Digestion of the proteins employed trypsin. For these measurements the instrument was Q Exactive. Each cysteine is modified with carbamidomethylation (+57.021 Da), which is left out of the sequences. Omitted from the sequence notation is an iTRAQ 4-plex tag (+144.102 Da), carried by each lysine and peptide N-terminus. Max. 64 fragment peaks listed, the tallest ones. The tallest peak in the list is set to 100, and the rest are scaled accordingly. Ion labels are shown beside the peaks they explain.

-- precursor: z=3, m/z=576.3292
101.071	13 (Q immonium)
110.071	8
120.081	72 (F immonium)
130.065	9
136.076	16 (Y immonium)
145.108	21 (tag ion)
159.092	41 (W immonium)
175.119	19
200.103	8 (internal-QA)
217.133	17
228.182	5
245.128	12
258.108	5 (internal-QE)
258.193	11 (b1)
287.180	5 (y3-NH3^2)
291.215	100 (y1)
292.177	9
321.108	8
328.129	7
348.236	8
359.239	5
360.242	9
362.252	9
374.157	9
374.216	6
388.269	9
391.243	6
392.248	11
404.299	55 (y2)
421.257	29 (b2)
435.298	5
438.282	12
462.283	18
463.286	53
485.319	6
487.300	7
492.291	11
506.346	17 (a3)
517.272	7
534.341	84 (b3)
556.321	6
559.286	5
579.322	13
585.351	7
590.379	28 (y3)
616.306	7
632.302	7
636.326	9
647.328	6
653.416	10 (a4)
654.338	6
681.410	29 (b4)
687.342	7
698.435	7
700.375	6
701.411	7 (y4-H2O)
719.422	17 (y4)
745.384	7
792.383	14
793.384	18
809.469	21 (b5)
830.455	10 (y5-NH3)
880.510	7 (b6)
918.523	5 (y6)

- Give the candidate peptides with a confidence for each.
  LYLFQAQEWLK, 0.99

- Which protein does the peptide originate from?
  Integral membrane protein GPR180 (Gpr180, Q8BPS4), residues 72 to 82.

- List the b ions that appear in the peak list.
  b1, b2, b3, b4, b5 and b6.

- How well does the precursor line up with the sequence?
  The calculated value is m/z 576.3305, and the resulting error is -2.3 ppm.